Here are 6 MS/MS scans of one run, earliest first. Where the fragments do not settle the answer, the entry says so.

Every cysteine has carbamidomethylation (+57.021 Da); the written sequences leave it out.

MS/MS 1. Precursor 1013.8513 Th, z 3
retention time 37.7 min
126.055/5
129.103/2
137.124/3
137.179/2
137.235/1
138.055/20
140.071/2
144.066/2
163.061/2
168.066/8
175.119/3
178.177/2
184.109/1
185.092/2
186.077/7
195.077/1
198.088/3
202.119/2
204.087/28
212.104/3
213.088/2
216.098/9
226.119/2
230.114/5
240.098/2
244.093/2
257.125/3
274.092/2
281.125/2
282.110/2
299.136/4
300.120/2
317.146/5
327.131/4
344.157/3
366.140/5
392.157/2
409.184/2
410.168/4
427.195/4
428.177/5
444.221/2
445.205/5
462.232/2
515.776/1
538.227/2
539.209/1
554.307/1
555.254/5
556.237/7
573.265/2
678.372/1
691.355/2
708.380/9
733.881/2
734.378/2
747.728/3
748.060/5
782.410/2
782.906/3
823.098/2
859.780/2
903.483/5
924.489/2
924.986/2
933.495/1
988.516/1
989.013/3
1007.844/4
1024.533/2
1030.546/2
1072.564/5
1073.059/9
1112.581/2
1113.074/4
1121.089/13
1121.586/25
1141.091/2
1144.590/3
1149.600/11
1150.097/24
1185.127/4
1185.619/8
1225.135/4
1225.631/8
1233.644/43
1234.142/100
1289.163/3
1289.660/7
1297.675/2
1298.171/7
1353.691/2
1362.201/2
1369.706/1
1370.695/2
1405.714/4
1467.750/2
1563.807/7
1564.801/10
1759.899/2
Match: QTSQQPAGPPAQ[+0.9840]QRPPPQGGPPQPGPGPQR
Confidence: weak
Competing matches: QTSQQPAGPPAQQ[+0.9840]RPPPQGGPPQPGPGPQR [very weak]; QTSQQPAGPPAQQRPPPQ[+0.9840]GGPPQPGPGPQR [very weak]
Positional isomers that this scan does not fully resolve.
Annotated peaks (top candidate):
y1	175.119
internal-SQ-H2O	198.088
a2	202.119
b2-H2O	212.104
b2-NH3	213.088
internal-SQ	216.098
internal-QP	226.119
b2	230.114
internal-QQ	257.125
b3-H2O	299.136
b3-NH3	300.120
b3	317.146
internal-SQQ	344.157
b4-H2O	427.195
b4-NH3	428.177
b4	445.205
y10++	515.776
y5	554.307
b5-H2O	555.254
b5-NH3	556.237
b5	573.265
y7-NH3	691.355
y7	708.380
y15++	733.881
y15++ isotope	734.378
y16++	782.410
y16++ isotope	782.906
y18++	924.489
y18++ isotope	924.986
y9	933.495
y19++	989.013
precursor-H2O+++	1007.844
y20++	1024.533
y10	1030.546
y21++	1073.059
y22-NH3++	1113.074
y22++	1121.586
y12	1144.590
y23++	1150.097
y24++	1185.619
y25-NH3++	1225.631
y25++	1234.142
y26-NH3++	1289.660
y26++	1298.171
y27-NH3++	1353.691
y27++	1362.201
y14	1369.706
y28++	1405.714
y16	1563.807
y16 isotope	1564.801

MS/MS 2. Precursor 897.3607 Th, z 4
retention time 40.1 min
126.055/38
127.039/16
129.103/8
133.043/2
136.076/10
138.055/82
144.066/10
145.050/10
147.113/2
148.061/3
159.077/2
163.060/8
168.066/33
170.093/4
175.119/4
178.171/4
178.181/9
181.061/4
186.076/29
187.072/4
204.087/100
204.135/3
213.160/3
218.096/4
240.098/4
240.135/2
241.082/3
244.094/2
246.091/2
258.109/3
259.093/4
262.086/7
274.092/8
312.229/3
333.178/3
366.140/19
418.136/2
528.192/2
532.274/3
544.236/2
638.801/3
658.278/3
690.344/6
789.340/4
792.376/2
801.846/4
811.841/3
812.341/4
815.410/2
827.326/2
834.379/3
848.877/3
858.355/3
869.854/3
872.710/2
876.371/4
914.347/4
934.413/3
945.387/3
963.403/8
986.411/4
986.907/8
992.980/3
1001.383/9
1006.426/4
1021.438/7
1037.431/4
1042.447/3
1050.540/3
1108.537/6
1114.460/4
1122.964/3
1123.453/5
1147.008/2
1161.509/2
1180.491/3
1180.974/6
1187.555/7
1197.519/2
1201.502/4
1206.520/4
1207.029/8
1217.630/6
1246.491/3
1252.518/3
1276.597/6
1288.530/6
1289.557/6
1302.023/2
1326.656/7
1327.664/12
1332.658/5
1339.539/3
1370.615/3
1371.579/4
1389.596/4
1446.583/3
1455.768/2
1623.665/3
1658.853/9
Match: NM[+15.9949]YSGGENVQMNGDTPHDGGHGGGGHGDCEELQ[+0.9840]R
Confidence: very weak
Annotated peaks:
Imm-C(cam)	133.043
Imm-Y	136.076
y1	175.119
b2	262.086
y12++	658.278
y16++	812.341
y17++	869.854
y19++	986.907
y20++	1037.431
y22-H2O++	1114.460
y22++	1123.453
y23++	1180.491
y10	1201.502
y16	1623.665

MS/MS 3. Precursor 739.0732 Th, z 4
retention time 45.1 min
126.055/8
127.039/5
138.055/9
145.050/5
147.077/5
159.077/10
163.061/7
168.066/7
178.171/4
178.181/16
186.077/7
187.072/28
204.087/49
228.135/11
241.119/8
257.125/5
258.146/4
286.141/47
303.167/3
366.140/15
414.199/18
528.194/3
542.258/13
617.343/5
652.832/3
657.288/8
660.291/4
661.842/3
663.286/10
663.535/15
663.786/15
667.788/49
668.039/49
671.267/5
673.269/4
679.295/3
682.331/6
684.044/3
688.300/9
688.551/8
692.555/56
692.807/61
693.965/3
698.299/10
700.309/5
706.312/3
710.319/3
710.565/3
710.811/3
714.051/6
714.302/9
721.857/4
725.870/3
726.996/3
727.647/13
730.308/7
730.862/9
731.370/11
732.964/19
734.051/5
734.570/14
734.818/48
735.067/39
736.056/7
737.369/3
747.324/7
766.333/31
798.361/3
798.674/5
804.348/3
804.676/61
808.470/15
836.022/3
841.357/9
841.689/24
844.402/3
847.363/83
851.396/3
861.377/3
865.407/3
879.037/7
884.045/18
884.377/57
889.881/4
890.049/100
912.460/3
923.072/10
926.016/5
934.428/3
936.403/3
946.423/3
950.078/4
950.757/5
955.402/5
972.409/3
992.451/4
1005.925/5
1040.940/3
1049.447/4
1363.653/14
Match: DAVQQDGFNSLN[+0.9840]TAHTTENHGTGN[+0.9840]HSAQ
Confidence: very weak
Competing matches: DAVQQDGFNSLN[+0.9840]TAHTTEN[+0.9840]HGTGNHSAQ [very weak]; DAVQQDGFNSLNTAHTTEN[+0.9840]HGTGN[+0.9840]HSAQ [very weak]; DAVQQDGFNSLN[+0.9840]TAHTTENHGTGNHSAQ[+0.9840] [very weak]
Positional isomers that this scan does not fully resolve.
Annotated peaks (top candidate):
y1	147.077
a2	159.077
b2	187.072
a3	258.146
b3	286.141
b4	414.199
b5	542.258
b6	657.288
y19+++	660.291
y25++++	667.788
y25++++ isotope	668.039
y26++++	692.555
y26++++ isotope	692.807
y20+++	698.299
y27++++	710.319
y27++++ isotope	710.565
y27++++ 2nd isotope	710.811
b7	714.302
precursor-H2O++++	734.570
precursor-NH3++++	734.818
precursor-NH3++++ isotope	735.067
y21+++	747.324
y22+++	766.333
y23+++	804.676
y24+++	847.363
b8	861.377
y17++	889.881
y25+++	890.049
y26+++	923.072
b27+++	936.403
y18++	946.423

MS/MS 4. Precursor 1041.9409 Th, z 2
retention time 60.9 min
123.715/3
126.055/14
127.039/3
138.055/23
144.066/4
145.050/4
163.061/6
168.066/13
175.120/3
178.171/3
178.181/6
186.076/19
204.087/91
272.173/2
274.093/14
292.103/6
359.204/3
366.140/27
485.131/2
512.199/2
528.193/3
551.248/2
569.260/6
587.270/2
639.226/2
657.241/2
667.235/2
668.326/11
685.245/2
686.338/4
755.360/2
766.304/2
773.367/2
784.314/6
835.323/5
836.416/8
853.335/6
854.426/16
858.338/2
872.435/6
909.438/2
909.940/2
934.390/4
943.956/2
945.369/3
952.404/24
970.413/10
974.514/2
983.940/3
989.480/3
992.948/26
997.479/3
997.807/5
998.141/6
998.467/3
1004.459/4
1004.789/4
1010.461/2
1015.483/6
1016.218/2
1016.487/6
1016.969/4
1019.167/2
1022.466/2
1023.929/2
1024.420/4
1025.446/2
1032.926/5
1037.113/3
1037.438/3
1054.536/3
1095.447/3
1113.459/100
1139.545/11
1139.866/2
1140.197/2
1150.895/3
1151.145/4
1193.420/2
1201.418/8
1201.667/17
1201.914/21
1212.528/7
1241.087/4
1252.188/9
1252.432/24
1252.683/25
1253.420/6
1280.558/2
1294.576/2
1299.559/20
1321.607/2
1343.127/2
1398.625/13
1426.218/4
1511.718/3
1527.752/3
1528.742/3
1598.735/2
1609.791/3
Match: T[+79.9663]SSESIVSVPASSTSGS[+79.9663]PSR
Confidence: very weak
Competing matches: TS[+79.9663]SESIVSVPASSTSGS[+79.9663]PSR [very weak]; TSS[+79.9663]ESIVSVPASSTSGS[+79.9663]PSR [very weak]; T[+79.9663]SSESIVSVPASSTS[+79.9663]GSPSR [very weak]
Positional isomers that this scan does not fully resolve.
Annotated peaks (top candidate):
y1	175.120
y3	359.204
b4	485.131
b6-H3PO4	587.270
b6-H2O	667.235
b6	685.245
b7-H3PO4	686.338
b7-H2O	766.304
b8-H3PO4	773.367
b7	784.314
b8-H2O	853.335
y8	858.338
b9-H3PO4	872.435
y9	945.369
b9-H2O	952.404
b9	970.413
precursor-H3PO4++	992.948
y11-H3PO4	1015.483
y11-H3PO4 isotope	1016.487
precursor-H2O++	1032.926
y11-H2O	1095.447
y11	1113.459
y12	1212.528
y13	1299.559
y14	1398.625
y15	1511.718
y16	1598.735

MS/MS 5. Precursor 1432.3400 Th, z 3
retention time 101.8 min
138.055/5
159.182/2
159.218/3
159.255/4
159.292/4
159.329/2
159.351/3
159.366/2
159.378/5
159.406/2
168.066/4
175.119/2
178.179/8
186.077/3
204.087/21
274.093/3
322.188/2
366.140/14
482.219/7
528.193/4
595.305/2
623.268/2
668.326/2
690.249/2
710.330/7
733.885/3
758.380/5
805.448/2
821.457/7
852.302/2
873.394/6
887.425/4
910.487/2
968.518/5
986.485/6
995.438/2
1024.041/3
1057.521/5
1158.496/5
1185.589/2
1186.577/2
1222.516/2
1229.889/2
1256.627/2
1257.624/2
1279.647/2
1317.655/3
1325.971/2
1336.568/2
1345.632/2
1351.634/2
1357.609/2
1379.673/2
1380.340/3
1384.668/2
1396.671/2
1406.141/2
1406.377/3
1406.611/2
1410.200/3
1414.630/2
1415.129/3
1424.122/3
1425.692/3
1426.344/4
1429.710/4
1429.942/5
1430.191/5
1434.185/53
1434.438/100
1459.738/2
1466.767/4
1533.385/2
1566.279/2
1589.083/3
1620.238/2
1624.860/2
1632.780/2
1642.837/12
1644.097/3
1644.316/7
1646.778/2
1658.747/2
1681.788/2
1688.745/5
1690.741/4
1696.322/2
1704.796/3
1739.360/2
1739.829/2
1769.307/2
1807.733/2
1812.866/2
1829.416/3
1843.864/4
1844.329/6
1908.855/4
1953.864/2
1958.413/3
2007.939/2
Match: EMQENDASMQNVVFDYLHATAFQ[+0.9840]GTPLAQAVEGPSENVR
Confidence: moderate
Competing matches: EMQENDASMQN[+0.9840]VVFDYLHATAFQGTPLAQAVEGPSENVR [very weak]
Positional isomers that this scan does not fully resolve.
Annotated peaks (top candidate):
y1	175.119
y14++	733.885
y7	758.380
y8	887.425
y9	986.485
y10	1057.521
y11	1185.589
y12	1256.627
y12 isotope	1257.624
y37+++	1345.632
b25-NH3++	1406.611
y26++	1410.200
b25++	1415.129
precursor-H2O+++	1426.344
y27++	1459.738
y14	1466.767
y29++	1566.279
y16	1624.860
b31++	1704.796
y32++	1739.360
b32++	1769.307

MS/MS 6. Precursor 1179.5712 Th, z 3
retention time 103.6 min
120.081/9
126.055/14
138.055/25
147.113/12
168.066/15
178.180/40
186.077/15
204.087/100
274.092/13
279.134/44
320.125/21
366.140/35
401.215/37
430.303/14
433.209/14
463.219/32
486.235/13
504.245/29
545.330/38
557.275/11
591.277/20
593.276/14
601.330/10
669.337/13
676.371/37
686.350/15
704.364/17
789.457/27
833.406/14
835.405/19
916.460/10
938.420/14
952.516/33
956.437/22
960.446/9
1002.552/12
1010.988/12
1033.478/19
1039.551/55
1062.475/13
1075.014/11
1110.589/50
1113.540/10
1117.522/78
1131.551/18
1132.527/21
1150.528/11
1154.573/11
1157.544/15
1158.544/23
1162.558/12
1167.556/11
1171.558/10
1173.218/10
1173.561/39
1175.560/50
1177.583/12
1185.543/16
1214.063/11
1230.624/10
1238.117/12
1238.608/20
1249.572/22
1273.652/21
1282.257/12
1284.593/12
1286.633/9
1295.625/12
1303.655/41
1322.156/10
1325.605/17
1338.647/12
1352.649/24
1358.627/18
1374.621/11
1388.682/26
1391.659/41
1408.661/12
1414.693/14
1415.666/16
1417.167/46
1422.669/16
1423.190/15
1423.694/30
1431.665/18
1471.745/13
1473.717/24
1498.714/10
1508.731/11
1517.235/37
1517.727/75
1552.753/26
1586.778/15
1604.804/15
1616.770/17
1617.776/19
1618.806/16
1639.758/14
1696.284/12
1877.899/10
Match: GDFLASLENDIKPAFGTN[+0.9840]QEDYASYIMN[+0.9840]GIIK
Confidence: weak
Competing matches: GDFLASLENDIKPAFGTNQ[+0.9840]EDYASYIMN[+0.9840]GIIK [weak]
Positional isomers that this scan does not fully resolve.
Annotated peaks (top candidate):
Imm-F	120.081
y1	147.113
b3	320.125
y4	430.303
b4	433.209
b5-H2O	486.235
b5	504.245
y5	545.330
b6	591.277
y6	676.371
b7-H2O	686.350
b7	704.364
y7	789.457
b8	833.406
y8	952.516
y18++	1033.478
y9	1039.551
b10	1062.475
b20++	1075.014
y10	1110.589
y20++	1117.522
b21++	1132.527
b11-H2O	1157.544
precursor-H2O+++	1173.561
b11	1175.560
b22++	1214.063
y22++	1238.117
y22++ isotope	1238.608
b23++	1249.572
y11	1273.652
b12-NH3	1286.633
y23++	1295.625
b12	1303.655
y24++	1352.649
b25++	1374.621
y12	1388.682
y25-NH3++	1408.661
y25++	1417.167
b14	1471.745
y26++	1473.717
y27++	1517.235
y13	1517.727
y28++	1552.753
b15	1618.806

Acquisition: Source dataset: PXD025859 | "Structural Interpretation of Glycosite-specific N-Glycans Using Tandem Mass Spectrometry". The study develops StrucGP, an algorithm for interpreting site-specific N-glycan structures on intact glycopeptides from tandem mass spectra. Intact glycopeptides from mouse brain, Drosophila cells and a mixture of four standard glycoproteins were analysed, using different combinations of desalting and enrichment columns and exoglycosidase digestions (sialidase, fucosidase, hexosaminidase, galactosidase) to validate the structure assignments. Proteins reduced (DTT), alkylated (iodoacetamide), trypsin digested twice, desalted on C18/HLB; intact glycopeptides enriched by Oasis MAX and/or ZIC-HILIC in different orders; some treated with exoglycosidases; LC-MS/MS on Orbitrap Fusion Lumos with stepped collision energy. The sample: organism: Mus musculus; material: brain; treatment: untreated; extract: MAX glycopeptide enrichment. The digest was prepared with trypsin. For these measurements the instrument was Orbitrap Fusion Lumos and fragmentation was done by HCD.